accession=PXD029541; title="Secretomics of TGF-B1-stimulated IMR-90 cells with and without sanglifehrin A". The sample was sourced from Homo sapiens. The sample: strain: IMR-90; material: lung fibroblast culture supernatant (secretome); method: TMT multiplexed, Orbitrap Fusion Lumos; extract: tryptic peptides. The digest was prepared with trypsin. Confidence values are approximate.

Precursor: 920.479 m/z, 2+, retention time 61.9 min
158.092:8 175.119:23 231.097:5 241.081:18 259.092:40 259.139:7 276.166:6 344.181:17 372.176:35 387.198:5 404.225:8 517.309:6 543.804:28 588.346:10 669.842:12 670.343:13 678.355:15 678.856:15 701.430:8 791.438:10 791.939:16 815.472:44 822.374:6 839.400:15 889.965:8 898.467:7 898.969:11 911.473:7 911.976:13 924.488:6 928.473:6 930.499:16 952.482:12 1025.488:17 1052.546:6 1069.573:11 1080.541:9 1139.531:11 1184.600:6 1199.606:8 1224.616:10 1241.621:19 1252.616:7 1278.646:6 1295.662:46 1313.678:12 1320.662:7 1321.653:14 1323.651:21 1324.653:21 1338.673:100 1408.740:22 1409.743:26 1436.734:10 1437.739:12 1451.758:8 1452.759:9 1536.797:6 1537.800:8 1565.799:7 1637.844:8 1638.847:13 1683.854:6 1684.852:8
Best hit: [TMTpro]-GEAGVPAEFSIW[Oxidation]TR
Assignment confidence: 35%
Other candidates: none of these, probability 65%
Observed mass: 1838.943 Da
Interpreted peaks: 158.092 is y1-NH3; 175.119 is y1; 259.139 is y2-NH3; 276.166 is y2; 678.355 is y5; 911.473 is precursor-H2O 2+; 911.976 is precursor-H2O 2+ iso1; 1278.646 is y11